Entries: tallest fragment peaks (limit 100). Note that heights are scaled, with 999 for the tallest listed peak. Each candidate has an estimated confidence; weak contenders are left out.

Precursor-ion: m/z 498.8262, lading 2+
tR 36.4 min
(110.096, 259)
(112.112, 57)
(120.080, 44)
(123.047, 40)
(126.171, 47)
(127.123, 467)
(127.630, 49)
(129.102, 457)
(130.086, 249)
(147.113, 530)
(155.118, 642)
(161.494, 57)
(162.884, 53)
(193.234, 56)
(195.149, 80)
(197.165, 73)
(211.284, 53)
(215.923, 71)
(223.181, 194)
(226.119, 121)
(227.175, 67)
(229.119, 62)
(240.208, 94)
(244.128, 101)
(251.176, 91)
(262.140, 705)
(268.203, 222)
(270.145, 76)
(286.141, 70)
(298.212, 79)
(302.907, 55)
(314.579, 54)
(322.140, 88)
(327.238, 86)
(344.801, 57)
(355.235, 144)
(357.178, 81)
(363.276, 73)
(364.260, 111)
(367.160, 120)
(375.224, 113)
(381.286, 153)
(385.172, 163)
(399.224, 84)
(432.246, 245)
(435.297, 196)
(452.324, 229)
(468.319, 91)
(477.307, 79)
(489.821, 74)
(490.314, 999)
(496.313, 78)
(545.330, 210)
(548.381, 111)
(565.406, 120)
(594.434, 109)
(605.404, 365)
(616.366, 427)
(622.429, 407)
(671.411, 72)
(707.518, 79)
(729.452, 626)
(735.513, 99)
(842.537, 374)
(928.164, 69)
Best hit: [Delta:H(2)C(2)]-KLIALGIDK
Confidence: 90%
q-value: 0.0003
Source protein: Secretion system C-terminal sorting domain-containing protein (Fjoh_1188, A5FKP5)
Residues the ladder does not order: none
Identified fragments:
mz,ion
490.314,prec-NH3(2+)
262.140,y2
155.118,b1
729.452,y7
147.113,y1
127.123,a1
129.102,y1-H2O
616.366,y6
622.429,b6
842.537,y8
605.404,b6-NH3
130.086,y1-NH3
432.246,y4
452.324,b4
268.203,b2
545.330,y5
435.297,b4-NH3
381.286,b3
355.235,internal IALG
565.406,b5
375.224,y3
364.260,b3-NH3
548.381,b5-NH3
594.434,a6
244.128,y2-H2O
735.513,b7
240.208,a2
251.176,b2-NH3
399.224,internal LGID
298.212,internal LIA
707.518,a7
489.821,prec-H2O(2+)
363.276,b3-H2O
286.141,internal GID
227.175,internal LI
229.119,internal ID

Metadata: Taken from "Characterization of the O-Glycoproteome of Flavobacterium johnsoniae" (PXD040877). Organism(s): Flavobacterium johnsoniae UW101. Sample conditions: strain: UW101; extract: SDS-PAGE gel bands, trypsin digest. Enzymatic digestion was performed using trypsin. Acquisition instrument: Orbitrap Fusion Lumos.